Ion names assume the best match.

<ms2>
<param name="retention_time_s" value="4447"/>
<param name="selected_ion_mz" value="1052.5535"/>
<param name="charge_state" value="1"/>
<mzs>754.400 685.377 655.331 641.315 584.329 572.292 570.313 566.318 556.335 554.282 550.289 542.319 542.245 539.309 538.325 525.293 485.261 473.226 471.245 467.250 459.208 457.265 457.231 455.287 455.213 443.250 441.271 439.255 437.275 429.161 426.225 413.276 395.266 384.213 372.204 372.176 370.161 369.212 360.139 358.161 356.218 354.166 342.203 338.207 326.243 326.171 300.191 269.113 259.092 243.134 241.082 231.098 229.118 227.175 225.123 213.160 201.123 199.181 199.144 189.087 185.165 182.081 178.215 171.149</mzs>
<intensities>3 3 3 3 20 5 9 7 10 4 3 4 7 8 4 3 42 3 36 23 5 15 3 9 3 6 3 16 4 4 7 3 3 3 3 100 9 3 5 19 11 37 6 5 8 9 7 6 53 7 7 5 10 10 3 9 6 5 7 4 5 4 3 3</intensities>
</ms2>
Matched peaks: y1+ (182.081); y2+ (269.113); y3+ (370.161); b2+ (259.092); b3+ (372.176); b4+ (485.261); b5+ (584.329); y5-H2O+ (550.289); b4-H2O+ (467.250); b5-H2O+ (566.318); a2+ (231.098); a4+ (457.265); a5+ (556.335); internal VV-CO (171.149); internal IV-CO (185.165); internal TS (189.087); internal VV (199.144); internal LI-CO (199.181); internal VT (201.123); internal IV (213.160); internal EL-H2O (225.123); internal LI (227.175); internal EL (243.134); internal VVT (300.191); internal LIV (326.243); internal ELI-H2O (338.207); internal ELI (356.218); internal IVVT (413.276); internal ELIV (455.287)
Assignment: EELIVVTSY - 0.99
Modified residues: none | Elemental formula: C48H77N9O17 | Theoretical neutral mass: 1051.5437 Da | Error: +2.4 ppm | Intensity explained: 61% | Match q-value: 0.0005 | Neutral mass: 1051.546 Da | Order not fixed by the main ion series: none

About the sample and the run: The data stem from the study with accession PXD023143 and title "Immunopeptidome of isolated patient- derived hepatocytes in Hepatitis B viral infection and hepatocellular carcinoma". Sampled organism(s): Homo sapiens. Sample details: extract: HLA-I bound peptides (immunoprecipitation). A protease was not used on the sample before the peptides were measured. Acquired on Orbitrap Fusion Lumos with HCD.